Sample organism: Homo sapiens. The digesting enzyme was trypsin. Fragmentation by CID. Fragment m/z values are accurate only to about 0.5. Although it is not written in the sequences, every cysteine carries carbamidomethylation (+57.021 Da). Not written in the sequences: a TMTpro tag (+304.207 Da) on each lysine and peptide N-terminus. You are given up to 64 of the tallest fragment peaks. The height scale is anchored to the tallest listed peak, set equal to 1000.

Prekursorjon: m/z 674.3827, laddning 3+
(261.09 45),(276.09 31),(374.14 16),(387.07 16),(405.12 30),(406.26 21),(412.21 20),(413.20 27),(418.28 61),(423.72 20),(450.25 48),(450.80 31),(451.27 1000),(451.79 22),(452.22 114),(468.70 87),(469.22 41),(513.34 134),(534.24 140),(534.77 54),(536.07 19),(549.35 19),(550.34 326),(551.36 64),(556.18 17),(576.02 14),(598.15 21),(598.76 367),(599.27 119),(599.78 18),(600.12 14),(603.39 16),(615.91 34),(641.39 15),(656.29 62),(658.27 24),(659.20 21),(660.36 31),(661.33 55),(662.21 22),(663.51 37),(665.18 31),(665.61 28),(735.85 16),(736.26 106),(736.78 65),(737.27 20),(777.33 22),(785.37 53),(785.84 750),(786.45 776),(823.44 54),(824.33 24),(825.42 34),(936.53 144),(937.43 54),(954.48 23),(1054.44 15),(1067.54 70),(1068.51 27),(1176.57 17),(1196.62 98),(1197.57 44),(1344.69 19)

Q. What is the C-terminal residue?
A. Lysine, symbol K.

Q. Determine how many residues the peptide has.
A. 12 residues in total.

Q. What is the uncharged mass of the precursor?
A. That works out to 2020.126 Da: (m/z − 1.00728) × 3.

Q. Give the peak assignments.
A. 451.27: y1 | 550.34: y2 | 825.42: y4 | 413.20: y4++ | 954.48: y5 | 418.28: b1 | 823.44: b5 | 936.53: b6 | 468.70: b6++ | 1067.54: b7 | 1196.62: b8 | 598.76: b8++ | 736.26: b10++ | 785.84: b11++ | 660.36: y3-H2O | 661.33: y3-NH3 | 658.27: b4-H2O | 663.51: b9-H2O++ | 551.36: y2 isotope | 662.21: y3-NH3 isotope | 824.33: b5 isotope | 937.43: b6 isotope | 1197.57: b8 isotope

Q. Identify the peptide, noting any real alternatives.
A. ISGNFLMEFQVK (99%)

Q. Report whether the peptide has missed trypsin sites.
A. None.

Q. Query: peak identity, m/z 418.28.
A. m/z 418.28 corresponds to b1, i.e. the first residue (I), charge 1+.

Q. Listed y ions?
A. y1, y2, y4 and y5.